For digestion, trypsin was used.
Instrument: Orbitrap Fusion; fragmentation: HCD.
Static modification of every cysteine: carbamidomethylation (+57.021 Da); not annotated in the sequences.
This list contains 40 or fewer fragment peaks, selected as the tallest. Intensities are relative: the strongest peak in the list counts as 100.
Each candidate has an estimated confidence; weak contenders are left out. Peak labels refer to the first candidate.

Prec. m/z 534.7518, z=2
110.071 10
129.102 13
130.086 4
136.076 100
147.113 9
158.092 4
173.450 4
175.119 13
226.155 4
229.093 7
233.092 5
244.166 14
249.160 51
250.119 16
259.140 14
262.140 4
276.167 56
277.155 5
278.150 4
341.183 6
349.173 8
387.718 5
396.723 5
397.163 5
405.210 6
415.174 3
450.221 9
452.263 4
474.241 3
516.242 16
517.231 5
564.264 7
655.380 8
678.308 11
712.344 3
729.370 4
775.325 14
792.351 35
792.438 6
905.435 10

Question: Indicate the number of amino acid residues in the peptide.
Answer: 9 residues long.

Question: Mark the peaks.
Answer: 129.102 [y1-H2O]; 130.086 [y1-NH3]; 136.076 [immonium Y]; 147.113 [y1]; 229.093 [int. NN]; 249.160 [a2]; 262.140 [y2]; 277.155 [b2]; 349.173 [y3]; 450.221 [y4]; 564.264 [y5]; 678.308 [y6]; 775.325 [y7-NH3]; 792.351 [y7]; 905.435 [y8]

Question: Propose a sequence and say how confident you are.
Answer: YLNNNTSDK, 99%

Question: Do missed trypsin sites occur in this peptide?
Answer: Missed cleavages: none.

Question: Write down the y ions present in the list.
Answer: y1, y2, y3, y4, y5, y6, y7 and y8.

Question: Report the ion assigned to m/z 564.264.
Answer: m/z: 564.264 | Ion: y5 | Description: the last 5 residues (NTSDK), charge 1+